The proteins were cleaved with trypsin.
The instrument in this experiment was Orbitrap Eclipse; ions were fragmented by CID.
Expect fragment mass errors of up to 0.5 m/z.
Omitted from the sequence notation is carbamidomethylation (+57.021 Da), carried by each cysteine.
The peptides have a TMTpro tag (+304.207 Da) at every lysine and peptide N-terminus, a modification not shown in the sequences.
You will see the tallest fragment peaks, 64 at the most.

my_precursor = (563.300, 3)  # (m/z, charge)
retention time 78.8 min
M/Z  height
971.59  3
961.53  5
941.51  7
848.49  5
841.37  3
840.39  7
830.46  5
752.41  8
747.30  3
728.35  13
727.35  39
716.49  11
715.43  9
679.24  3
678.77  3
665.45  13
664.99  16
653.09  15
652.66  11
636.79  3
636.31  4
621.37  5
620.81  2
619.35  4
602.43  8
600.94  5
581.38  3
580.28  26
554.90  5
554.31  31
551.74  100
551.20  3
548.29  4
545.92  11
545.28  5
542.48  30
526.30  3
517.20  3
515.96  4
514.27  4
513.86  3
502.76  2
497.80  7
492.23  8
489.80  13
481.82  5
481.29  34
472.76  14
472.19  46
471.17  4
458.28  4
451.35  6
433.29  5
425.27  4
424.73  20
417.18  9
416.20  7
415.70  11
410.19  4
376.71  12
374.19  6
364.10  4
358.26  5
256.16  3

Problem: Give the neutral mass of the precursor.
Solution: Subtract 1.00728 from the m/z and multiply the result by 3: 1686.878 Da.

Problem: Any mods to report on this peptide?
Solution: Modifications to report: none.

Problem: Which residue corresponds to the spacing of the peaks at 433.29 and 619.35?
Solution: A difference of 186.06 is observed; it matches tryptophan (W), residue mass 186.08.

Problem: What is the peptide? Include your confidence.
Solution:
- QWQTLFYNQR (prob. 99%)

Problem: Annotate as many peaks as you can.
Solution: 417.18 = y3 | 433.29 = b1 | 472.19 = b5-H2O(2+) | 481.29 = b5(2+) | 545.92 = b6-H2O(2+) | 580.28 = y4 | 581.38 = y4+i | 619.35 = b2 | 727.35 = y5 | 728.35 = y5+i | 747.30 = b3 | 830.46 = b4-H2O | 840.39 = y6 | 841.37 = y6+i | 848.49 = b4 | 941.51 = y7 | 961.53 = b5

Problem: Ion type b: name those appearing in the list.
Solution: b1, b2, b3, b4 and b5.

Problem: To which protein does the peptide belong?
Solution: Acetolactate synthase (KY5_5671, A0A291QG58), residues 529 to 538.